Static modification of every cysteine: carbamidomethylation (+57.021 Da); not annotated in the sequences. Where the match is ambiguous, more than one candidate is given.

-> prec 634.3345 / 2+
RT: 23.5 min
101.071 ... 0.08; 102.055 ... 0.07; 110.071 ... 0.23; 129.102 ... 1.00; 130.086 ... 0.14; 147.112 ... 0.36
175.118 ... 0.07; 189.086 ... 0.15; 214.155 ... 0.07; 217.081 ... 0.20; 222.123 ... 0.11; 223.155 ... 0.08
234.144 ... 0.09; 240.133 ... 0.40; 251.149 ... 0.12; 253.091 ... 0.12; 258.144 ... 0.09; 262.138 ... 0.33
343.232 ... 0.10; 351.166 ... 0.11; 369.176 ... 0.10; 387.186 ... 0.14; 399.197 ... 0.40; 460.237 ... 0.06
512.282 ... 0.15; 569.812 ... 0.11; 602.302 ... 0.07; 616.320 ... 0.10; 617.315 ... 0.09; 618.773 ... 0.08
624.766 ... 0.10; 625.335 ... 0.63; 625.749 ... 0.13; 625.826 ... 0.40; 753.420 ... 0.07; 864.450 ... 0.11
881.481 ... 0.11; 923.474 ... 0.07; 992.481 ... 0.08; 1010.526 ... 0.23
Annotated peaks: imm Q 101.071 | a1 102.055 | imm H 110.071 | y1-H2O 129.102 | y1-NH3 130.086 | y1 147.112 | internal-LH-CO 223.155 | b2-H2O 240.133 | internal-LH 251.149 | internal-HD 253.091 | b2 258.144 | y2 262.138 | b3-H2O 369.176 | b3 387.186 | y3 399.197 | y4 512.282 | y9++ 569.812 | precursor-NH3++ 625.826 | y6 753.420 | y7-NH3 864.450 | y7 881.481 | y8 1010.526
Candidates, best first: {"EKEQQLLHDK": 0.99}
Modifications: none; Mass error: -1.9 ppm; Explained intensity: 68%; Source protein: Arginine/serine-rich protein PNISR (PNISR, Q8TF01); Residues: 430-439; Species: Homo sapiens; Measured neutral mass: 1266.654 Da; Stretches of unproven order: Q5-L6

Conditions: Sample organism: Homo sapiens. Recorded for this sample: strain: K562; treatment: none (nuclear proteome); extract: nuclear extract, FASP digest; method: label-free, UPS2 spike-in. For digestion, trypsin was used. Fragmentation technique: HCD.